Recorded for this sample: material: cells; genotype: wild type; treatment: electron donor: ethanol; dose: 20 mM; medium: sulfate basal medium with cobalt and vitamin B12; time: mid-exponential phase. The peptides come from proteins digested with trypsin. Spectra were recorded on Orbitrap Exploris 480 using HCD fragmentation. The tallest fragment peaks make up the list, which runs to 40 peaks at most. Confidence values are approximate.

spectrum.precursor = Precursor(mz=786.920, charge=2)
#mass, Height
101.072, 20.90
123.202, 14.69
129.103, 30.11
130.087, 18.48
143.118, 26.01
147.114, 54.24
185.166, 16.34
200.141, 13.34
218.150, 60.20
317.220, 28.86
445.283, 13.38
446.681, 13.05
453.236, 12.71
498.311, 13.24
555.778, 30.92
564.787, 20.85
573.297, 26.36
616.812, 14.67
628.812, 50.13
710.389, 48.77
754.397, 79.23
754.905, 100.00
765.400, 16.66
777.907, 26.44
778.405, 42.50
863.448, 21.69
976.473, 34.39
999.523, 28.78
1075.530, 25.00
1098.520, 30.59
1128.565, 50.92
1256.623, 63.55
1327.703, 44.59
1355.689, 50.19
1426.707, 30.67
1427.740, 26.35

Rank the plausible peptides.
LVERPDSTTEQVAK - very strong, 99%

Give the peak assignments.
147.114 y(1) +K, 218.150 y(2) +A, 317.220 y(3) +V, 445.283 y(4) +Q, 863.448 y(8), 1075.530 y(10) +PD, 498.311 b(4), 710.389 b(6) +PD, 999.523 b(9) +STT, 1128.565 b(10) +E, 564.787 b(10)++, 1256.623 b(11) +Q, 628.812 b(11)++, 1355.689 b(12) +V, 1426.707 b(13) +A, 129.103 y(1)-H2O, 130.087 y(1)-NH3, 200.141 y(2)-H2O, 555.778 b(10)-H2O++, 185.166 a(2), 1327.703 a(12), 777.907 parent-H2O++, 778.405 parent-NH3++, 101.072 imm Q

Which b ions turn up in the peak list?
b4, b6, b9, b10, b11, b12 and b13.